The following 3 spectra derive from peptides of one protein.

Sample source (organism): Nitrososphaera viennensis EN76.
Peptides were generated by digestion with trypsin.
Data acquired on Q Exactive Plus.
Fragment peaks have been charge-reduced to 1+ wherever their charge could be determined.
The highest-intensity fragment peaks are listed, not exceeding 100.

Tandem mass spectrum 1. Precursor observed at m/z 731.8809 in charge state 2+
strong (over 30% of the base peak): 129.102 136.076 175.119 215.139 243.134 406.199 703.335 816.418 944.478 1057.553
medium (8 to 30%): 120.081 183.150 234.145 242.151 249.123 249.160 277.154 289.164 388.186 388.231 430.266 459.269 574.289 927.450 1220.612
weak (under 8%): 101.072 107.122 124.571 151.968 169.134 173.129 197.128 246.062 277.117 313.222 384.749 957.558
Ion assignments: {"175.119": "y1", "289.164": "y2", "388.231": "y3", "459.269": "y4", "574.289": "y5", "703.335": "y6", "816.418": "y7", "944.478": "y8", "1057.553": "y9", "1220.612": "y10", "243.134": "b2", "406.199": "b3", "927.450": "y8-NH3", "388.186": "b3-H2O", "215.139": "a2", "242.151": "internal-LQ", "249.160": "internal-IY-CO", "277.154": "internal-IY", "101.072": "imm Q", "136.076": "imm Y"}
Best match: EIYLQLEDAVNR - near certain

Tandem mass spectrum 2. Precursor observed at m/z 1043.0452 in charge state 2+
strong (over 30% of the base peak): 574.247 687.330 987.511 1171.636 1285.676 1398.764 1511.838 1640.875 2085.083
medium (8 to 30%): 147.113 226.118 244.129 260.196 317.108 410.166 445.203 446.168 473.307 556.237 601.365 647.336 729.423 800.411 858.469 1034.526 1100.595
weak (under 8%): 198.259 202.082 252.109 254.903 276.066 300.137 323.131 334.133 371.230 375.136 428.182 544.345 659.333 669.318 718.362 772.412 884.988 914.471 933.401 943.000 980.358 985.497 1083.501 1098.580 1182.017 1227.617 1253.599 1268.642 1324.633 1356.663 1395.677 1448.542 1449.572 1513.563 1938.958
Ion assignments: {"147.113": "y1", "260.196": "y2", "473.307": "y4", "544.345": "y5", "601.365": "y6", "729.423": "y7", "858.469": "y8", "987.511": "y9", "1100.595": "y10", "1171.636": "y11", "1285.676": "y12", "1398.764": "y13", "1511.838": "y14", "1640.875": "y15", "884.988": "y16^2", "202.082": "b2", "317.108": "b3", "445.203": "b4", "574.247": "b5", "687.330": "b6", "800.411": "b7", "985.497": "b9", "1098.580": "b10", "1227.617": "b11", "1356.663": "b12", "1938.958": "b18", "1268.642": "y12-NH3", "428.182": "b4-NH3", "556.237": "b5-H2O", "669.318": "b6-H2O", "659.333": "a6", "1034.526": "precursor-NH3^2", "2085.083": "precursor", "244.129": "internal-DK", "371.230": "internal-KEI"}
Best match: SNDKEIINALEEQGANVLK - near certain

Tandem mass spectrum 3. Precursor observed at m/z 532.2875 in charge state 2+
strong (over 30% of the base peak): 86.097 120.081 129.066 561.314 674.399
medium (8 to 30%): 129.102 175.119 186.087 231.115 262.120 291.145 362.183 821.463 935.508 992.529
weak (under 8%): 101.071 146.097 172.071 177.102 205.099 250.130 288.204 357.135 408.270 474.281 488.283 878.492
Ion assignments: {"175.119": "y1", "288.204": "y2", "474.281": "y3", "561.314": "y4", "674.399": "y5", "821.463": "y6", "878.492": "y7", "935.508": "y8", "992.529": "y9", "129.066": "b2", "186.087": "b3", "101.071": "a2", "172.071": "internal-GGG", "177.102": "internal-GF-CO", "205.099": "internal-GF", "262.120": "internal-GGF", "86.097": "imm L/I", "120.081": "imm F"}
Best match: AGGGFLSWIR - near certain

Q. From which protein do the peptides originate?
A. Putative phosphate transport regulator (NVIE_026490, A0A060HN96).

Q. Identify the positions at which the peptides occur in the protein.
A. AGGGFLSWIR (2-11), SNDKEIINALEEQGANVLK (12-30), EIYLQLEDAVNR (185-196).

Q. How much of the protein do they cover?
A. 41 of 212 residues, which is 19%.